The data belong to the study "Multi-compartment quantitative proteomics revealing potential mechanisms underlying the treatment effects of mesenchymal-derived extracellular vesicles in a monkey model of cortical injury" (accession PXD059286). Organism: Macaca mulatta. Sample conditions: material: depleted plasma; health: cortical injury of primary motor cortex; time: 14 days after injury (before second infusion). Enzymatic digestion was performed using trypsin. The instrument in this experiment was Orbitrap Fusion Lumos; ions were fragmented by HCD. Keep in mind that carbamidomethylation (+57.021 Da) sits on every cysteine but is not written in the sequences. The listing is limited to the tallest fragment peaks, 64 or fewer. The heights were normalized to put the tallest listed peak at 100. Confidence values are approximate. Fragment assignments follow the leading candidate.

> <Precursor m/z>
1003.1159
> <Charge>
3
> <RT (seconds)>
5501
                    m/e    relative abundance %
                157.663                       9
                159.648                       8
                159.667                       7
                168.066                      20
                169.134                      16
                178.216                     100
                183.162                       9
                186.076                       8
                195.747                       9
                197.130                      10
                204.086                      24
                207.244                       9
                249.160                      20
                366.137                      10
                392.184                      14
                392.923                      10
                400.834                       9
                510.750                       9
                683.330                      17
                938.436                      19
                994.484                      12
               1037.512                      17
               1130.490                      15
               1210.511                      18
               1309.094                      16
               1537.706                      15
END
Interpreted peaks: 249.160 -> a_2, 392.184 -> b_3, 510.750 -> y_8-NH3 2+, 938.436 -> y_7, 1037.512 -> y_8, 1130.490 -> y_19 2+, 1210.511 -> y_20 2+, 1537.706 -> y_12
Ranked matches:
1. IYDPVCGTDGKTYPNECVLCFENQK [90%]
PTMs: only the fixed ones
Molecular formula: C129H195N33O44S3
Mass error: +2.0 ppm
Explained intensity: 30%
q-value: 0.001
Taxon: Macaca mulatta
Precursor neutral mass: 3006.326 Da
Residues whose order the peaks leave open: I1-D3, P4-V5, G7-Y13, P14-C17, L19-K25